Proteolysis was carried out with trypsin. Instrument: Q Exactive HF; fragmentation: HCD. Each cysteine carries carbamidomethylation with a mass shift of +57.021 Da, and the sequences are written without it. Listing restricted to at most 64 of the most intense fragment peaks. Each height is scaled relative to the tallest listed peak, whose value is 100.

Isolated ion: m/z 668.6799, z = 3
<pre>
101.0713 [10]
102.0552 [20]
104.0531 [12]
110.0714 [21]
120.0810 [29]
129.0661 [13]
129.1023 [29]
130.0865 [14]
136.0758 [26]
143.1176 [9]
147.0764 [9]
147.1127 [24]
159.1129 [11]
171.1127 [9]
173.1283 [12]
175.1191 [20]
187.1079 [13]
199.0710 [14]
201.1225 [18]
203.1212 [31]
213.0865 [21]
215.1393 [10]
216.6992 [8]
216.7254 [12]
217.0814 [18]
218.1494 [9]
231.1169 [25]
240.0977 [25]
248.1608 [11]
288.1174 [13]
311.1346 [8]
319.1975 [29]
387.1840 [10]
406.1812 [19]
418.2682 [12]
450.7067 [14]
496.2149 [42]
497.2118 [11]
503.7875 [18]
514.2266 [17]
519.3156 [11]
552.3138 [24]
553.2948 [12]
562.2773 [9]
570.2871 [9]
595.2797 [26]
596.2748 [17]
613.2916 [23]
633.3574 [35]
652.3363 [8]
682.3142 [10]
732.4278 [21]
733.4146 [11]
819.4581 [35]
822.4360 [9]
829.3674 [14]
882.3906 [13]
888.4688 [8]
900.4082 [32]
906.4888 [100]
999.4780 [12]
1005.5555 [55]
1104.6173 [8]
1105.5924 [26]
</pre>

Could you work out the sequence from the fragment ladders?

The precursor m/z of 668.6799 at charge 3+ translates to a neutral mass of 2003.018 Da.

y-ion ladder, read starting at the C-terminus, from H2O plus a proton (19.018):
y1 147.1127: +128.0949 = K
y2 248.1608: +101.0481 = T
y3 319.1975: +71.0367 = A
y4 418.2682: +99.0707 = V
y5 519.3156: +101.0474 = T
y6 633.3574: +114.0418 = N
y7 732.4278: +99.0704 = V
y8 819.4581: +87.0303 = S
y9 906.4888: +87.0307 = S
y10 1005.5555: +99.0667 = V
y11 1104.6173: +99.0618 = V
Going from the last y ion to the whole peptide (MH+): 899.41 = a gap (residues unknown)

Start at 1.007 (a proton) and follow the b series from the N-terminus:
b 514.2266: +513.2193 = a gap (residues unknown)
b 613.2916: +99.0650 = V
b 829.3674: +216.0758 = a gap consistent with D + T, or E + S
b 900.4082: +71.0408 = A
b 999.4780: +99.0698 = V

These singly charged ions give only part of the sequence: [513.2193]V[216.0758]AVVSSVNTVATK.

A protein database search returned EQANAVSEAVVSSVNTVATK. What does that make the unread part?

The gap of 513.2193 is EQANA, calculated 513.218.
The gap of 216.0758 is SE, calculated 216.075.
The whole peptide comes to 2003.017 Da, against 2003.018 measured.

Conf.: very high, 99%
Peak identities: imm Q = 101.0713, a1 = 102.0552, y1-18 = 129.1023, y1-17 = 130.0865, int(AV-28) = 143.1176, y1 = 147.1127, int(VS-28) = 159.1129, int(AV) = 171.1127, int(VS) = 187.1079, int(SE-18) = 199.0710, y4-17^2 = 201.1225, int(SE) = 217.0814, b2-18 = 240.0977, y2 = 248.1608, int(SEA) = 288.1174, b3-18 = 311.1346, y3 = 319.1975, y4 = 418.2682, b5-18 = 496.2149, b5 = 514.2266, y5 = 519.3156, b6-18 = 595.2797, b6-17 = 596.2748, b6 = 613.2916, y6 = 633.3574, b7-18 = 682.3142, y7 = 732.4278, y8 = 819.4581, b8 = 829.3674, b9-18 = 882.3906, y9-18 = 888.4688, b9 = 900.4082, y9 = 906.4888, b10 = 999.4780, y10 = 1005.5555, y11 = 1104.6173